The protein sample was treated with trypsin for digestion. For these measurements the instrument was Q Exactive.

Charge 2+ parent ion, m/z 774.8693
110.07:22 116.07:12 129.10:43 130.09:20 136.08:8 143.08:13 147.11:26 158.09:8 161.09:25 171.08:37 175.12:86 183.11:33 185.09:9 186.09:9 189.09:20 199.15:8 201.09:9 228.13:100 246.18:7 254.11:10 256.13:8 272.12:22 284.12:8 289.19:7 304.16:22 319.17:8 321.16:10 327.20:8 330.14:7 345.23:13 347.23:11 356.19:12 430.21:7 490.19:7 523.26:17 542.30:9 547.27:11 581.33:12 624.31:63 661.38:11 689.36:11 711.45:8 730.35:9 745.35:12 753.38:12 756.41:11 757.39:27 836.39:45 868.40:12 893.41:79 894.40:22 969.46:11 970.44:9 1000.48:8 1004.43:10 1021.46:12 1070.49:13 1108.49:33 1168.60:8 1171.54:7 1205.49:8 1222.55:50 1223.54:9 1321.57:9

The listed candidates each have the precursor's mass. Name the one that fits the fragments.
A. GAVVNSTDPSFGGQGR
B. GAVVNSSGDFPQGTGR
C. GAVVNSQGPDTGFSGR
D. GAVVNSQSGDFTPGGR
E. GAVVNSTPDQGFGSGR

GAVVNSQGPDTGFSGR (C).

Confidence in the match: firm, 99%
Matched peaks: 175.12: y1 | 319.17: y3 | 523.26: y5 | 624.31: y6 | 836.39: y8 | 893.41: y9 | 1021.46: y10 | 1108.49: y11 | 1222.55: y12 | 228.13: b3 | 327.20: b4 | 158.09: y1-NH3 | 1004.43: y10-NH3 | 186.09: internal-QG | 199.15: internal-VV | 330.14: internal-NSQ